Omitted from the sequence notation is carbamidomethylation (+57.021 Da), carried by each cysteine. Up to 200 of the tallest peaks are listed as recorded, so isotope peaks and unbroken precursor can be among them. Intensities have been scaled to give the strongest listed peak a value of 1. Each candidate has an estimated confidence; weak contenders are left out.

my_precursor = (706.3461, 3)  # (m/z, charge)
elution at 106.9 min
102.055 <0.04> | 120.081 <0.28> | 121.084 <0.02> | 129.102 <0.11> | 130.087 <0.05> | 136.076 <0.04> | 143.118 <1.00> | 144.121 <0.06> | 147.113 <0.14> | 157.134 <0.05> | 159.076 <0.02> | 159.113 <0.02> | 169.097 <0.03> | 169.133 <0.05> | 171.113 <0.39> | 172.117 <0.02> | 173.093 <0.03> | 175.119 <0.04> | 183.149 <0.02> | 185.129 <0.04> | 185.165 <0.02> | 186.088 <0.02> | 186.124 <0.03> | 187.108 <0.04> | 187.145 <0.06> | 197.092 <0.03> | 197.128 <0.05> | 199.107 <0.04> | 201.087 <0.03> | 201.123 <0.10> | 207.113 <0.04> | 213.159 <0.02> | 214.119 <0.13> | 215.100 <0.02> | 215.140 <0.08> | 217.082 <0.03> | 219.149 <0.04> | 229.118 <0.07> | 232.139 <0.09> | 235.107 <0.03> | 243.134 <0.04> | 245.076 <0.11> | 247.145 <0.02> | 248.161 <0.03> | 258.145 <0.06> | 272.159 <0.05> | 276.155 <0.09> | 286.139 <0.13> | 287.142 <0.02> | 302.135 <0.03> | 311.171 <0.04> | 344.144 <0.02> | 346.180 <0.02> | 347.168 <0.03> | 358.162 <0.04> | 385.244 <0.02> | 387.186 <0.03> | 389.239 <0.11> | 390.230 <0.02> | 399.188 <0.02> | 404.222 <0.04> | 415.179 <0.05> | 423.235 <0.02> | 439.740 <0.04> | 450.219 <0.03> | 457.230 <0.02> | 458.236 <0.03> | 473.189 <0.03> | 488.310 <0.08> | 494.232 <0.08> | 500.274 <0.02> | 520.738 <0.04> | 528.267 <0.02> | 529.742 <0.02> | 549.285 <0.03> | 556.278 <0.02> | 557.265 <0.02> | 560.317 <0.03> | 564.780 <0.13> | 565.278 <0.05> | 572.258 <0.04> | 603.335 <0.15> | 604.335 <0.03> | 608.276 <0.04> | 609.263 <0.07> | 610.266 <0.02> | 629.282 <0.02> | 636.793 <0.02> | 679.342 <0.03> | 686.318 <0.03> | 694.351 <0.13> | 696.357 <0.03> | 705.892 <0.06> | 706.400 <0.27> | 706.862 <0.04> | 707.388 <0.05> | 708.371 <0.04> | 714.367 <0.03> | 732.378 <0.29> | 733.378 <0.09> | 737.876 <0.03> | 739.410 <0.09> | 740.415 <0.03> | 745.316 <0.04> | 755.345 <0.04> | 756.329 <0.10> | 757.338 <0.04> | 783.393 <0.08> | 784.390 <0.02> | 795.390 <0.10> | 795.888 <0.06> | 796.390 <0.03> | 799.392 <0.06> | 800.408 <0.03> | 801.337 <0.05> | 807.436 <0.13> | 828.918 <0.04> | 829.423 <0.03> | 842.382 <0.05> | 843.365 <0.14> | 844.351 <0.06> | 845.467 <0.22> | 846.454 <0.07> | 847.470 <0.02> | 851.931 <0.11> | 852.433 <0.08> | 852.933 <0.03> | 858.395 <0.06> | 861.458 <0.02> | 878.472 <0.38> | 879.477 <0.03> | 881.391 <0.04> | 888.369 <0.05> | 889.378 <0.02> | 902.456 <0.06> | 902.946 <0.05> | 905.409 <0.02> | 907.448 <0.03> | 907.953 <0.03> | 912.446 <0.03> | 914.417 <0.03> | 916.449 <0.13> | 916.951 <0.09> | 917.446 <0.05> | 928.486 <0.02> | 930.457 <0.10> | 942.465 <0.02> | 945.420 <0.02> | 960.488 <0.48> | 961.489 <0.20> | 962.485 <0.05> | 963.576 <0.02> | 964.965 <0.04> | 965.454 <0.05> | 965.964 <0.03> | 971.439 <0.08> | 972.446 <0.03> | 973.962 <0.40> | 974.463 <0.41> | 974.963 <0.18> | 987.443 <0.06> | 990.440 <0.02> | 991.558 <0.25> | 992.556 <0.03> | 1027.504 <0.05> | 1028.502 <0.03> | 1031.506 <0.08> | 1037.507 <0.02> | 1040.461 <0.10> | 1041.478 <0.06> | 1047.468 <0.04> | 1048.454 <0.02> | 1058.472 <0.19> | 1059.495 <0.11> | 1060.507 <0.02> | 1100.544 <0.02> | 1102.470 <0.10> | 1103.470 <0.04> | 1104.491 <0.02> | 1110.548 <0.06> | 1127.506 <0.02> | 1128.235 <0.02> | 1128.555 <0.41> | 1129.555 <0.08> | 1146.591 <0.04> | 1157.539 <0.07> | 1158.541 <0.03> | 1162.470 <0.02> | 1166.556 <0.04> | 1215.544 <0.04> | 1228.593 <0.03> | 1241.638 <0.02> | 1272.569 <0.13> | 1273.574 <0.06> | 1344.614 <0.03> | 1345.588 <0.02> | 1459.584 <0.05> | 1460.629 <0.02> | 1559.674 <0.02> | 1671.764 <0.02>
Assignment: GLDELDRGDSVDLEDVLEK
Assignment confidence: 99%
Not ruled out: none in contention
Calculated mass: 2116.0172 Da; Error: -0.3 ppm; Backbone bonds with an ion: 16 of 18; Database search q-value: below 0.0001; Measured neutral mass: 2116.016 Da
Peaks accounted for: 102.055 Imm-E, 129.102 y(1)-H2O, 130.087 y(1)-NH3, 143.118 a(2), 144.121 a(2) isotope, 147.113 y(1), 159.113 int(SV-CO), 169.097 int(SV-H2O), 171.113 b(2), 172.117 b(2) isotope, 185.165 int(VL-CO), 187.108 int(SV), 201.123 int(LD-CO), 213.159 int(VL), 215.100 int(VD), 215.140 int(EL-CO), 217.082 int(DE-CO), 229.118 int(LD), 243.134 int(EL), 245.076 int(DE), 258.145 a(3), 276.155 y(2), 286.139 b(3), 287.142 b(3) isotope, 302.135 int(DSV), 344.144 int(EDV), 358.162 int(LDE), 387.186 a(4), 389.239 y(3), 415.179 b(4), 423.235 y(7)++, 457.230 int(VDLE), 473.189 int(DELD), 488.310 y(4), 500.274 a(5), 520.738 b(10)-H2O++, 528.267 b(5), 529.742 b(10)++, 603.335 y(5), 604.335 y(5) isotope, 636.793 b(12)++, 714.367 y(6)-H2O, 732.378 y(6), 733.378 y(6) isotope, 737.876 y(13)++, 795.390 y(14)++, 795.888 y(14)++ isotope, 796.390 y(14)++ 2nd isotope, 799.392 b(7), 845.467 y(7), 851.931 y(15)++, 852.433 y(15)++ isotope, 852.933 y(15)++ 2nd isotope, 907.448 y(16)-H2O++, 907.953 y(16)-H2O++ isotope, 912.446 b(17)-H2O++, 916.449 y(16)++, 916.951 y(16)++ isotope, 917.446 y(16)++ 2nd isotope, 942.465 y(8)-H2O, 960.488 y(8), 961.489 y(8) isotope, 962.485 y(8) 2nd isotope, 964.965 y(17)-H2O++, 965.454 y(17)-NH3++, 965.964 y(17)-NH3++ isotope, 971.439 b(9), 972.446 b(9) isotope, 973.962 y(17)++, 974.463 y(17)++ isotope, 974.963 y(17)++ 2nd isotope, 1040.461 b(10)-H2O, 1058.472 b(10), 1146.591 y(10), 1157.539 b(11), 1158.541 b(11) isotope, 1272.569 b(12), 1273.574 b(12) isotope
Probable co-eluting peptide: KGPAPENLAIPTFSFVSDTK/3 at m/z 707.04, with 186.124 b(2), 248.161 y(2), 450.219 y(4), 549.285 y(5), 694.351 b(7), 696.357 y(6), 783.393 y(7), 807.436 b(8), 878.472 b(9), 930.457 y(8), 991.558 b(10), 1031.506 y(9), 1128.555 y(10), 1241.638 y(11)

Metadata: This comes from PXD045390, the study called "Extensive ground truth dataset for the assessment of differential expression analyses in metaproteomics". The protease used was trypsin. The measurements used Orbitrap Exploris 480 as the mass spectrometer and HCD for fragmentation.